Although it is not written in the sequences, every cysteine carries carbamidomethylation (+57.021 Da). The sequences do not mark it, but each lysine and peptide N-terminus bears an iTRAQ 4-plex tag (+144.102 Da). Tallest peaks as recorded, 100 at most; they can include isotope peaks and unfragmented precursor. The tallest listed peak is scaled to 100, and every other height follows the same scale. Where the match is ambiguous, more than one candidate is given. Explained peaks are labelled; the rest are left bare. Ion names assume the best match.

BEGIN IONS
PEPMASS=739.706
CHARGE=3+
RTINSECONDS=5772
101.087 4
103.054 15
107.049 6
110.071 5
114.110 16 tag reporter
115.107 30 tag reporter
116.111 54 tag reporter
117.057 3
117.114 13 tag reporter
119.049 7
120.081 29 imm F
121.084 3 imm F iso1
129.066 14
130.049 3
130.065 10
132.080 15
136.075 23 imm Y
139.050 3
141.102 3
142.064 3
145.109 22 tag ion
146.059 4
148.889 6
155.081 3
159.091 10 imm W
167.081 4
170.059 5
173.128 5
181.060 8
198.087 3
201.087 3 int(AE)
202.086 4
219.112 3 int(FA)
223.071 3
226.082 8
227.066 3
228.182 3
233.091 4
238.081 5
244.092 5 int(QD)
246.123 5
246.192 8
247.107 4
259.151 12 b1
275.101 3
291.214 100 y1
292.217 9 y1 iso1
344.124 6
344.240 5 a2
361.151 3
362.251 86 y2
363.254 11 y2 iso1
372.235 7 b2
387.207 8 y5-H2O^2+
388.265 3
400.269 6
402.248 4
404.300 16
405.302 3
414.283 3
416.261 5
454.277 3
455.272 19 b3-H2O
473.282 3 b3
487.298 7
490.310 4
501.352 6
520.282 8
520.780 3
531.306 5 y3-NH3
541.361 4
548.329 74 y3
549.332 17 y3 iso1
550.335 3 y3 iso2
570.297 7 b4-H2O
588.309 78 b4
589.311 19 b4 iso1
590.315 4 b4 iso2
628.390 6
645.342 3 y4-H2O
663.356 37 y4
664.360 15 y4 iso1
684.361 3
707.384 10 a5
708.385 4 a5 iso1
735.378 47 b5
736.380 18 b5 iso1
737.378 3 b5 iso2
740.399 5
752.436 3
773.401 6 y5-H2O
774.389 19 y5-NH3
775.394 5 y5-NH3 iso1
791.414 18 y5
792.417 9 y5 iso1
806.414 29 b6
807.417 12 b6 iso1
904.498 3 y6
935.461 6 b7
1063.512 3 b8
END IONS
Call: NLTDFAEQYSIQDWAK - confident
Mods: only the fixed ones
Chemical formula: C95[13C]6H149N23[15N]2O31
Monoisotopic mass: 2216.0993 Da
Bonds covered: 14 of 15
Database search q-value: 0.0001
Taxon: Homo sapiens
Neutral mass: 2216.096 Da

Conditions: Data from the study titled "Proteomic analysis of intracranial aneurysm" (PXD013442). The biological material was derived from Homo sapiens. Recorded for this sample: material: brain vessel tissue; groups in itraq mix: control and three intracranial aneurysm subgroups (pooled). Protein digestion was performed with trypsin. Tandem mass spectra were obtained on LTQ Orbitrap by means of HCD fragmentation.